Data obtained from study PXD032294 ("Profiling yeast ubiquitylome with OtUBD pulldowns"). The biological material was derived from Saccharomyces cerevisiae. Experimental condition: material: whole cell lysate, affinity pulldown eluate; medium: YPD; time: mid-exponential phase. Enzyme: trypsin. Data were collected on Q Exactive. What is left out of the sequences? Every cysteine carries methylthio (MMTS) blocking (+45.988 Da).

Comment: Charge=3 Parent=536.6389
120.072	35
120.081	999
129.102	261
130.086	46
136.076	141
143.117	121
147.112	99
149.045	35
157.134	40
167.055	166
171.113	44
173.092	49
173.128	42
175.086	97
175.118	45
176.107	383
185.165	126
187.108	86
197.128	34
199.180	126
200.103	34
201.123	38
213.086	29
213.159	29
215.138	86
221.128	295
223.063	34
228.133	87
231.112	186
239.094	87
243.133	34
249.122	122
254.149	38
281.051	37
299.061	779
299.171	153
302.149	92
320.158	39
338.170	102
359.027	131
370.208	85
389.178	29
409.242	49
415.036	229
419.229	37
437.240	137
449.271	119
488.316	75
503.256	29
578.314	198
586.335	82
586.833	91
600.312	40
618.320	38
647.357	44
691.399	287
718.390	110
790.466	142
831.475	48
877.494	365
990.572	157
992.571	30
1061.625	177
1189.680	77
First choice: FTAVQALSVIESSKK
Confidence: 0.99
Also possible: -
Chemical formula: C72H122N18O23
Precursor error: +1.1 ppm
Share of listed intensity explained: 61%
Backbone bonds with an ion: 11 of 14
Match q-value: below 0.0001
Neutral mass: 1606.895 Da
Assignments:
| m/z | ion |
|---|---|
| 120.081 | immonium F |
| 877.494 | y8 |
| 221.128 | a2 |
| 691.399 | y6 |
| 129.102 | y1-18 |
| 578.314 | y5 |
| 231.112 | b2-18 |
| 1061.625 | y10 |
| 990.572 | y9 |
| 299.171 | internal-AVQ |
| 790.466 | y7 |
| 185.165 | internal-VI-28 |
| 249.122 | b2 |
| 143.117 | internal-AV-28 |
| 449.271 | y4 |
| 147.112 | y1 |
| 302.149 | b3-18 |
| 586.833 | y11-17^2 |
| 228.133 | internal-VQ |
| 187.108 | internal-SV |
| 215.138 | internal-IE-28 |
| 370.208 | internal-AVQA |
| 586.335 | y11-18^2 |
| 1189.680 | y11 |
| 173.092 | internal-TA |
| 130.086 | y1-17 |
| 171.113 | internal-AV |
| 173.128 | internal-LS-28 |
| 600.312 | b6-18 |
| 320.158 | b3 |
| 201.123 | internal-LS |
| 618.320 | b6 |
| 419.229 | b4 |
| 243.133 | internal-IE |
| 200.103 | internal-QA |
| 213.159 | internal-VI |